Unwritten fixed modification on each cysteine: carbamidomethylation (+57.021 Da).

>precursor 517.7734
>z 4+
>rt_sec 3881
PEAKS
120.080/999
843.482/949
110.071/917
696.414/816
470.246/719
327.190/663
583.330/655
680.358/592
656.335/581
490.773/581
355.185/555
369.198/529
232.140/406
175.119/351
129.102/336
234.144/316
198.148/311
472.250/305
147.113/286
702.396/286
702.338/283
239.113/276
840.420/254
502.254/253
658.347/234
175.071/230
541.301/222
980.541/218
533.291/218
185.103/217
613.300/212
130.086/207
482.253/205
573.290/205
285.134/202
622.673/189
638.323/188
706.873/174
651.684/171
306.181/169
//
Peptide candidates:
#1 N(deam)SLRPSPSFTHFLLTHGR 99%
PTMs: deamidation on N1 | Calculated monoisotopic mass: 2067.0650 Da | Precursor error: -0.2 ppm | Share of listed intensity explained: 68% | Cleavages seen: 15 of 17 | Source protein: Prostaglandin G/H synthase 1 (PTGS1, P23219) | Location: 79-96 | Precursor neutral mass: 2067.064 Da | Order taken from the database: L3-R4, P5-S6
Labelled peaks:
175.119	y1
232.140	y2
369.198	y3
185.103	y3++
470.246	y4
583.330	y5
696.414	y6
843.482	y7
980.541	y8
490.773	y8++
541.301	y9++
658.347	y11++
706.873	y12++
622.673	y16+++
651.684	y17+++
472.250	b4
656.335	b6
840.420	b8
613.300	b11++
638.323	b6-H2O
175.071	a2
239.113	TH internal
285.134	HF internal
110.071	H immonium
120.080	F immonium

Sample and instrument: In terms of species, the sample is from Homo sapiens. Sample conditions: clinical group: histologically normal; time: adult; material: rectum; extract: SDS-PAGE gel protein fractionation; method: gel fractionation, LTQ Orbitrap Elite; fraction: 14. Peptides were produced with trypsin as the protease. Precursors were fragmented using HCD.